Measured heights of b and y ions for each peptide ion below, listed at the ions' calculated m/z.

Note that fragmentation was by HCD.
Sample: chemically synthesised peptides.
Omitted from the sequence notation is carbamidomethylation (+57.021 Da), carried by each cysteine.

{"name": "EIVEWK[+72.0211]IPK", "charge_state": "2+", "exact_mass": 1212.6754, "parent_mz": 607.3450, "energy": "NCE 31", "peaks": [[244.166,100,"y2"],[243.134,61,"b2"],[743.445,54,"y5"],[872.488,51,"y6"],[971.556,35,"y7"],[147.113,31,"y1"],[557.366,26,"y4"],[357.250,26,"y3"],[342.202,11,"b3"],[857.440,6,"b6"],[372.226,4,"y5²⁺"],[471.245,2,"b4"],[436.747,2,"y6²⁺"],[657.324,1,"b5"],[485.766,1,"b7²⁺"],[1084.640,1,"y8"]]}

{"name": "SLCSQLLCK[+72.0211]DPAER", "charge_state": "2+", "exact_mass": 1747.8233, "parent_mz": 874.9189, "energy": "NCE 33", "peaks": [[472.251,100,"y4"],[175.119,28,"y1"],[587.278,14,"y5"],[787.394,13,"y6"],[201.123,11,"b2"],[962.443,5,"b8"],[375.199,3,"y3"],[304.162,3,"y2"],[1388.684,2,"y11"],[448.186,2,"b4"]]}

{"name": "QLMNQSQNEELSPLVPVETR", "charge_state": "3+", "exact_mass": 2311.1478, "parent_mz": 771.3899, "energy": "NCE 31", "peaks": [[601.330,100,"y5"],[910.536,95,"y8"],[175.119,29,"y1"],[997.568,28,"y9"],[700.399,26,"y6"],[301.169,22,"y5²⁺"],[702.324,16,"b6"],[487.233,14,"b4"],[276.167,13,"y2"],[504.278,12,"y4"],[455.771,12,"y8²⁺"],[1202.511,12,"b10"],[1110.652,12,"y10"],[242.150,10,"b2"],[405.209,9,"y3"],[615.292,7,"b5"],[813.483,7,"y7"],[830.383,5,"b7"],[1073.468,5,"b9"],[944.425,4,"b8"],[1239.694,4,"y11"],[203.108,3,"y3²⁺"],[1315.595,3,"b11"],[970.490,3,"y17²⁺"],[1402.627,2,"b12"],[741.894,2,"y13²⁺"],[1092.552,1,"y19²⁺"],[350.703,1,"y6²⁺"]]}